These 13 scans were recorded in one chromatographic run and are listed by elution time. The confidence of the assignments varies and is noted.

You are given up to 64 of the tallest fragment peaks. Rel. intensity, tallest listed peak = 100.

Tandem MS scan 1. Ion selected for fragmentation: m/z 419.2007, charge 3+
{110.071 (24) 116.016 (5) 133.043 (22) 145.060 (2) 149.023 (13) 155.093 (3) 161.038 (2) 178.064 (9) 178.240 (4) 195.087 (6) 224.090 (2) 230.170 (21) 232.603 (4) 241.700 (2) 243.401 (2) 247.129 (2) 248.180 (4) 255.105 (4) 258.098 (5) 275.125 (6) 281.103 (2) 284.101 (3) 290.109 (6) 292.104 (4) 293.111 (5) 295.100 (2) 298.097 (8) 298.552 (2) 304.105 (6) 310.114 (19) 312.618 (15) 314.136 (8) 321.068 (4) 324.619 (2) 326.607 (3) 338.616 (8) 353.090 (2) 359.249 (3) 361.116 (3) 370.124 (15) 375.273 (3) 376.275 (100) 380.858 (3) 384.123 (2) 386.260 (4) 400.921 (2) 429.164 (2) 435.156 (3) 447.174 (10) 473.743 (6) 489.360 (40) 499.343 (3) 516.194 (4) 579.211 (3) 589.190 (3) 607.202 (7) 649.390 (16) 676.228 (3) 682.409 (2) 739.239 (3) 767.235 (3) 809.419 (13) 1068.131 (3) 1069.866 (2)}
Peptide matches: {"DGHHC(cam)C(cam)LK(tmt)": "98%"}
Formula: C48[13C]4H83N16[15N]O15S2
Stretches of unproven order: G2-H3
Peak identities: H immonium at 110.071, C(cam) immonium at 133.043, a2 at 145.060, int. GH at 195.087, b4(2+) at 224.090, tag ion at 230.170, int. HH-CO at 247.129, int. HH at 275.125, b3-H2O at 292.104, b5-H2O(2+) at 295.100, int. HC(cam) at 298.097, b5(2+) at 304.105, b3 at 310.114, int. C(cam)C(cam) at 321.068, y1-NH3 at 359.249, y1 at 376.275, y7(3+) at 380.858, b6(2+) at 384.123, b4-H2O at 429.164, int. HHC(cam) at 435.156, b4 at 447.174, y5(2+) at 473.743, y2 at 489.360, a5 at 579.211, b5-H2O at 589.190, b5 at 607.202, y3 at 649.390, a6 at 739.239, b6 at 767.235, y4 at 809.419

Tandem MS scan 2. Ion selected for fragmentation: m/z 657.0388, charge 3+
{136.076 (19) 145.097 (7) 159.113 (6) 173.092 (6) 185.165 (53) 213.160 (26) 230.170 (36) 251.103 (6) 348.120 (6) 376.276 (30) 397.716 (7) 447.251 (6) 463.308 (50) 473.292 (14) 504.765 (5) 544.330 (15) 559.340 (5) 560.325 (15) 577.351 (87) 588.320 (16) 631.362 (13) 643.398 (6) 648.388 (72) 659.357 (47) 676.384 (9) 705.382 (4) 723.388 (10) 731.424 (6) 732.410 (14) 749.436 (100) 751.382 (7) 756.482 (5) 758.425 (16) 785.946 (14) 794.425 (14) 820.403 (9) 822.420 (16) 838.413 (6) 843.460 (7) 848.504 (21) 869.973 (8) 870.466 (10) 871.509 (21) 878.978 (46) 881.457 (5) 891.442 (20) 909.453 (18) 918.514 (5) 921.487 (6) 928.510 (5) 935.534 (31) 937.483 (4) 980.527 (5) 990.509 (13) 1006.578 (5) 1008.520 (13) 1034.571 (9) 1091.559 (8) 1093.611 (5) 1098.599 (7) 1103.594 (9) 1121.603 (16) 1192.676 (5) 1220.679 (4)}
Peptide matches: {"IVADK(tmt)DYSVTANSK(tmt)": "99%"}
Formula: C81[13C]8H147N19[15N]2O28
Stretches of unproven order: none
Peak identities: Y immonium at 136.076, int. TA-CO at 145.097, int. TA at 173.092, a2 at 185.165, b2 at 213.160, tag ion at 230.170, int. YS at 251.103, y1 at 376.276, y2 at 463.308, int. DK(tmt) at 473.292, int. ADK(tmt) at 544.330, y3-H2O at 559.340, y3-NH3 at 560.325, y3 at 577.351, int. DK(tmt)D at 588.320, y4-NH3 at 631.362, int. VADK(tmt) at 643.398, y4 at 648.388, int. ADK(tmt)D at 659.357, int. K(tmt)DYS at 723.388, y5-H2O at 731.424, y5-NH3 at 732.410, y5 at 749.436, int. DK(tmt)DY at 751.382, b5 at 756.482, y10(2+) at 785.946, y11(2+) at 843.460, y6 at 848.504, y12-H2O(2+) at 869.973, y12-NH3(2+) at 870.466, b6 at 871.509, y12(2+) at 878.978, y7-NH3 at 918.514, y13(2+) at 928.510, y7 at 935.534, a7 at 1006.578, b7 at 1034.571, a8 at 1093.611, y8 at 1098.599, b8-H2O at 1103.594, b8 at 1121.603, a9 at 1192.676, b9 at 1220.679

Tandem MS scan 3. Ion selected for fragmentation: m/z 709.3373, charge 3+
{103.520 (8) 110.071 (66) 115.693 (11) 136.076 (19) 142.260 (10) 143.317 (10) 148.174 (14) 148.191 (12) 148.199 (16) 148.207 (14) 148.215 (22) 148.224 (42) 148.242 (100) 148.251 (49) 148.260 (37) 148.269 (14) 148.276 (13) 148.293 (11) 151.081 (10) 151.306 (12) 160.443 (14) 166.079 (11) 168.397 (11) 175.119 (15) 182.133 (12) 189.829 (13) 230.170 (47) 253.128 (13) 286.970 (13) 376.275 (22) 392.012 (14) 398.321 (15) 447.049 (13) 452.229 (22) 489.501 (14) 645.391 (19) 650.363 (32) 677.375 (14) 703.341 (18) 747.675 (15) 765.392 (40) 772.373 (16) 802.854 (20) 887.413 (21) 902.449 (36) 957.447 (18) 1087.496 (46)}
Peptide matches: {"(tmt)-SYYENAEHHDAGFSIR selected as M+1": "90%"}
Formula: C91[13C]4H134N25[15N]O30
Stretches of unproven order: S1-E4, N5-A6, E7-H8, A11-I15
Peak identities: H immonium at 110.071, Y immonium at 136.076, y1 at 175.119, tag ion at 230.170, y6 at 650.363, y7 at 765.392, b4 at 772.373, y8 at 902.449, b6 at 957.447

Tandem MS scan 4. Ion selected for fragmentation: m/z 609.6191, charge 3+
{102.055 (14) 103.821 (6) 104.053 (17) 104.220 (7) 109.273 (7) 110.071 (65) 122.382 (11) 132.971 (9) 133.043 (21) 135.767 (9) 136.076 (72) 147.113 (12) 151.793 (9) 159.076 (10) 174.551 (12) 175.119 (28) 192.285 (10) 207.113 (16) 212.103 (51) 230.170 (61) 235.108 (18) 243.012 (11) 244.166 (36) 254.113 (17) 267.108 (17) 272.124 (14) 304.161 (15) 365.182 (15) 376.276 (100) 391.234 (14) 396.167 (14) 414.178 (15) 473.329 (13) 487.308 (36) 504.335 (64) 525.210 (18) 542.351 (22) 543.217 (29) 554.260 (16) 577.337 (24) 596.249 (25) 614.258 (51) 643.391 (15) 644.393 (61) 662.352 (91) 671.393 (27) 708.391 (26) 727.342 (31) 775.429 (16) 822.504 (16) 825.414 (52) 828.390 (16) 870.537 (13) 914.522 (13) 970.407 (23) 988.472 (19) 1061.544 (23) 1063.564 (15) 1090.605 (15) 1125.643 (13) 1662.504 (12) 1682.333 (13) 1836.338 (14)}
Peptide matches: {"EFHEAITC(cam)MGM(ox)QK(tmt)": "98%"}
Formula: C74[13C]4H124N19[15N]O24S3
Stretches of unproven order: E1-H3, C8-M9, G10-M11
Peak identities: a1 at 102.055, M immonium at 104.053, H immonium at 110.071, C(cam) immonium at 133.043, tag ion at 230.170, y1 at 376.276, b3-H2O at 396.167, b3 at 414.178, y2-NH3 at 487.308, y2 at 504.335, b4-H2O at 525.210, b4 at 543.217, b5-H2O at 596.249, b5 at 614.258, y4-CH4SO at 644.393, y4 at 708.391, b6 at 727.342, y5-CH4SO at 775.429, b7 at 828.390, b8-H2O at 970.407

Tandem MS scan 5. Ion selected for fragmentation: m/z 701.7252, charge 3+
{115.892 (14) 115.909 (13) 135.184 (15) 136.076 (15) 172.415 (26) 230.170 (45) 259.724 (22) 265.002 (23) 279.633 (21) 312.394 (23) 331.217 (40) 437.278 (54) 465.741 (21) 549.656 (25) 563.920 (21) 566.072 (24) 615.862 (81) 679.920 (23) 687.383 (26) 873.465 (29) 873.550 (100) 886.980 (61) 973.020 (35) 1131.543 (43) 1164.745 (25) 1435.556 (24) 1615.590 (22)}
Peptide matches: {"(tmt)-TPTQTN(deam)GSNVPFK(tmt)PR": "75%"}
Peak identities: tag ion at 230.170, b1 at 331.217, y5(2+) at 437.278, y9(2+) at 615.862, y5 at 873.550, y14(2+) at 886.980, b9 at 1131.543

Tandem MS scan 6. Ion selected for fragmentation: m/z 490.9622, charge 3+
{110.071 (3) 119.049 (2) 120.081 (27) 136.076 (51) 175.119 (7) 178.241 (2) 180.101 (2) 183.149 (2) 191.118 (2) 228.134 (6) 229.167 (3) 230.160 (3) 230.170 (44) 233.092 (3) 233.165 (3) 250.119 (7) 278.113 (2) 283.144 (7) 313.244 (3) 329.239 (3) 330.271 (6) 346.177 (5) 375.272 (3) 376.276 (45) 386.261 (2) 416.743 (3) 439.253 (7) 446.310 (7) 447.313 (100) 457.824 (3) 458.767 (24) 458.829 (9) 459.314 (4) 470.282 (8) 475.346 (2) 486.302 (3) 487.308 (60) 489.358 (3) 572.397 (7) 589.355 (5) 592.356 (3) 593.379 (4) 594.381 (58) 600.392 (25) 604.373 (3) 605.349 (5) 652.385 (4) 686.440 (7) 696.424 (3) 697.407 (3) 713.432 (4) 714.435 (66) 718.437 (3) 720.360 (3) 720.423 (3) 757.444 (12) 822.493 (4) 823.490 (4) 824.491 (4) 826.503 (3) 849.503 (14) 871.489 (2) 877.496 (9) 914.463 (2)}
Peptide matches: {"K(tmt)ELNYFAK(tmt)": "80%", "(tmt)-KELNYFAK(tmt)": "10%"}
Peak identities (best match): F immonium at 120.081, Y immonium at 136.076, int. LN at 228.134, tag ion at 230.170, int. NY-CO at 250.119, int. NY at 278.113, a1 at 330.271, y1 at 376.276, b5(2+) at 439.253, y2 at 447.313, a2 at 459.314, b2-NH3 at 470.282, b2 at 487.308, a3 at 572.397, y3 at 594.381, b3 at 600.392, a4 at 686.440, b4-H2O at 696.424, b4-NH3 at 697.407, b4 at 714.435, y4 at 757.444, a5 at 849.503, y5 at 871.489, b5 at 877.496

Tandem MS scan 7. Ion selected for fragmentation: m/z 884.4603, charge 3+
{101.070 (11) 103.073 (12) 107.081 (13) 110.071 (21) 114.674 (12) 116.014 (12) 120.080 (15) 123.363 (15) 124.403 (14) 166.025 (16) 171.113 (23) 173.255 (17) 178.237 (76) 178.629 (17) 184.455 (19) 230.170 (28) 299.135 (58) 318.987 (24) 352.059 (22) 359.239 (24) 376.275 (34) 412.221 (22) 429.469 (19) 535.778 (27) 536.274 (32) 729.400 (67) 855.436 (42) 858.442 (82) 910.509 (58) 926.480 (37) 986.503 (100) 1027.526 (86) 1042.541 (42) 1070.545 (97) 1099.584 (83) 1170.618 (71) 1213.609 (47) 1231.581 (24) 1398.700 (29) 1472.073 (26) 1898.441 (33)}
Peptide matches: {"AVLRIDNQC(cam)PSNLAIQENANALAR": "90%"}
Formula: C110H187N37O37S
Stretches of unproven order: A1-V2, L3-Q8, P10-L13, N18-A21, L22-R24
Peak identities: Q immonium at 101.070, b2 at 171.113, int. PSN at 299.135, y3 at 359.239, int. PSNL at 412.221, b9(2+) at 535.778, b9(2+)+i at 536.274, y7 at 729.400, y8 at 858.442, b8 at 910.509, y9 at 986.503, a9 at 1042.541, b9 at 1070.545, y10 at 1099.584, y11 at 1170.618

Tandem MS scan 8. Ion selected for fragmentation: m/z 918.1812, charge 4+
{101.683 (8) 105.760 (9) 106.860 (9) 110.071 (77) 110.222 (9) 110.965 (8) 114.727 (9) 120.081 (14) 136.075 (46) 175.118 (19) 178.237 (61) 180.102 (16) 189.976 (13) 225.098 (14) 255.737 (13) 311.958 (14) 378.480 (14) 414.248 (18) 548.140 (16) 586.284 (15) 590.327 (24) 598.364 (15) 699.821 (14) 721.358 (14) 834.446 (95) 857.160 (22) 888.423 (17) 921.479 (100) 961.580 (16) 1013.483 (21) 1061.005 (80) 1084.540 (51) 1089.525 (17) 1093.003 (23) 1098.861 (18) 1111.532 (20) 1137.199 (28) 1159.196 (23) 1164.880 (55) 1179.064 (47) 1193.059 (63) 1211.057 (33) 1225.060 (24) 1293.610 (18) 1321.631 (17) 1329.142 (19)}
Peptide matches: {"IM(ox)DELFQDRFFTREPQDTYHYSPFSSLQR": "85%"}
Formula: C165H237N43O51S
Stretches of unproven order: I1-M2, E4-D17, T18-Y19, P23-F24, S25-Q28
Peak identities: H immonium at 110.071, F immonium at 120.081, Y immonium at 136.075, y1 at 175.118, y5 at 590.327, y7 at 834.446, y8 at 921.479, y9 at 1084.540, b17(2+) at 1093.003, y26(3+) at 1098.861, y27(3+) at 1137.199, b19(2+) at 1225.060

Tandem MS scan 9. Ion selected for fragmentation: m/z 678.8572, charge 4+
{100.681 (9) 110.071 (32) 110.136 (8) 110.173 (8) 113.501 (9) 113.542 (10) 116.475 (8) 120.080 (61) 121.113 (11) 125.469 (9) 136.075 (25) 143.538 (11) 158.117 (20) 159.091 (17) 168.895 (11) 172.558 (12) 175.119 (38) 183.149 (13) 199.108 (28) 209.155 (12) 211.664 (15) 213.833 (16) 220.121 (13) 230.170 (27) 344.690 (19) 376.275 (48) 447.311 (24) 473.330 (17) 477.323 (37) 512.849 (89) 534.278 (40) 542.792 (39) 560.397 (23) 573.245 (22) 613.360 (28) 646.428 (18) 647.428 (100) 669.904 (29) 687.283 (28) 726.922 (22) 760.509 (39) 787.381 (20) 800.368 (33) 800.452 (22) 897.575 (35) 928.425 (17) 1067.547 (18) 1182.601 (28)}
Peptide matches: {"SNAHYNLQNAFNLAEQHLGLTK(tmt)": "99%"}
Formula: C117[13C]4H187N34[15N]O36
Stretches of unproven order: S1-Y5, N9-A10, A14-Q16, G19-L20
Peak identities: H immonium at 110.071, F immonium at 120.080, Y immonium at 136.075, tag ion at 230.170, y1 at 376.275, y2 at 477.323, b5 at 573.245, y9(2+) at 613.360, y4 at 647.428, y10(2+) at 669.904, b6 at 687.283, y11(2+) at 726.922, y5 at 760.509, b7 at 800.368, y12(2+) at 800.452, y6 at 897.575, b8 at 928.425

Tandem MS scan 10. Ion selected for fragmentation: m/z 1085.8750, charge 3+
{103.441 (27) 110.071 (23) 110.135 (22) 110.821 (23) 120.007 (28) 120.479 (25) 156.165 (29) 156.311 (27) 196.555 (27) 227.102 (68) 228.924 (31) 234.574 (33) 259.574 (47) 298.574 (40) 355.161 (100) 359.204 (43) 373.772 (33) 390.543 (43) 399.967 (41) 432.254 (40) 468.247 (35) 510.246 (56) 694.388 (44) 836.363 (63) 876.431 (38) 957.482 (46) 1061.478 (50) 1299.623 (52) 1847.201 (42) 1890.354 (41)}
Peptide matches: {"MQHLNPDPQLIPEQITTDINPEC(cam)LVSPR": "60%"}
Peak identities: H immonium at 110.071, int. PEQ at 355.161, y3 at 359.204, b4 at 510.246, b7 at 836.363, y8 at 957.482, b9 at 1061.478, y11 at 1299.623

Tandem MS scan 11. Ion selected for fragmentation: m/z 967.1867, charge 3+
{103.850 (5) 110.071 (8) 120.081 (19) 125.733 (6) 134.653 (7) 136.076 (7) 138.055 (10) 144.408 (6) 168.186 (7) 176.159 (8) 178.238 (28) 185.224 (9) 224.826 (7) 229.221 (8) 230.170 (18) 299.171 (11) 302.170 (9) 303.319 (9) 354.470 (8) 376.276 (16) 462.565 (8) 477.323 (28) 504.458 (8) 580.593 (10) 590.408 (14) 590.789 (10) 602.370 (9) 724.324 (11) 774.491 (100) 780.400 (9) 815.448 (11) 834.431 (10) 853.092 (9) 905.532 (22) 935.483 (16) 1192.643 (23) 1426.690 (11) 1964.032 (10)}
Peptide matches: {"GLQVVEHAC(cam)SVTSLLLGETMPSITK(tmt)": "90%"}
Formula: C123[13C]4H216N31[15N]O40S2
Stretches of unproven order: G1-Q3, V4-V11, T12-L16, G17-T19, P21-S22
Peak identities: H immonium at 110.071, tag ion at 230.170, b3 at 299.171, int. TSL at 302.170, y1 at 376.276, y2 at 477.323, y3 at 590.408, b11(2+) at 590.789, y5 at 774.491, y6 at 905.532, y9 at 1192.643

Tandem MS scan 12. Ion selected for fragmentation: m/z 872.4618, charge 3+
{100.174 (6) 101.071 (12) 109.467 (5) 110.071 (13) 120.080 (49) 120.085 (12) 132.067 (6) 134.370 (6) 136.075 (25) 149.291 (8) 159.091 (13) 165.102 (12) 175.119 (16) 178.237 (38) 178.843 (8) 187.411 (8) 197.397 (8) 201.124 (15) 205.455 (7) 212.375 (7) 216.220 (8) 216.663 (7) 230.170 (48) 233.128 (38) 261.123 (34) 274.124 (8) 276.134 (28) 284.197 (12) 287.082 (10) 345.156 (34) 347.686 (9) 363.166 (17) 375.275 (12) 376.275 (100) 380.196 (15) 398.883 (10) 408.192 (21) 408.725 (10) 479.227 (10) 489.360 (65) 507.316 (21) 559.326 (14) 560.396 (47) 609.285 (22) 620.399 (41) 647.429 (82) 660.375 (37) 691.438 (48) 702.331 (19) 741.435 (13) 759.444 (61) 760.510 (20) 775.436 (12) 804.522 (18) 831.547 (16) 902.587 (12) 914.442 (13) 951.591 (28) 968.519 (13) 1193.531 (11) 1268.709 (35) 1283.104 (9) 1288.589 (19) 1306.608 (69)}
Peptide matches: {"IGIVGGC(cam)QEYTGAPYFAAISALK(tmt)": "90%"}
Formula: C117[13C]4H188N27[15N]O34S
Stretches of unproven order: I1-I3, V4-E9, Y10-A13, P14-F16
Peak identities: Q immonium at 101.071, F immonium at 120.080, Y immonium at 136.075, tag ion at 230.170, b3 at 284.197, y1 at 376.275, int. PYF at 408.192, int. APYF at 479.227, y2 at 489.360, y3 at 560.396, y4 at 647.429, y5 at 760.510, y6 at 831.547, y7 at 902.587, b9 at 914.442, b13-H2O at 1288.589, b13 at 1306.608

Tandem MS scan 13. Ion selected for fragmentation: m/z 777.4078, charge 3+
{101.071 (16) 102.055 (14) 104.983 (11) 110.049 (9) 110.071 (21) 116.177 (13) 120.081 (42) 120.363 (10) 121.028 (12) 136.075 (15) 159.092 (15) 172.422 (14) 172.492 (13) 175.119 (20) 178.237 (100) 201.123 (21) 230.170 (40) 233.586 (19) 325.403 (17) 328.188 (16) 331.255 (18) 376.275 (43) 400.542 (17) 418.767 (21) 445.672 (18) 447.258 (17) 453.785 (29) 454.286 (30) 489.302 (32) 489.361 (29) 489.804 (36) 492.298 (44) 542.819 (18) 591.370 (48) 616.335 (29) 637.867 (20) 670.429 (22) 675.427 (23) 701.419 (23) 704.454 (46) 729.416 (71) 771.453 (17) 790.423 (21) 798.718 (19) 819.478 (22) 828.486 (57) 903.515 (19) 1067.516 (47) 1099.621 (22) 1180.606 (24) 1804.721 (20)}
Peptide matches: {"(tmt)-VYVLDQDSLSMDLEFGIR selected as M+1": "75%"}
Peak identities: Q immonium at 101.071, E immonium at 102.055, F immonium at 120.081, Y immonium at 136.075, y1 at 175.119, tag ion at 230.170, int. VLD at 328.188, b2 at 492.298, b3 at 591.370, b4 at 704.454, b5 at 819.478, y9 at 1067.516, y10 at 1180.606

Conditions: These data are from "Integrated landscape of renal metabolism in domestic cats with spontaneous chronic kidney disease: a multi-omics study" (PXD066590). Sample organism: Felis catus. Recorded for this sample: material: kidney medulla. The protease used was trypsin. For these measurements the instrument was Orbitrap Fusion Lumos.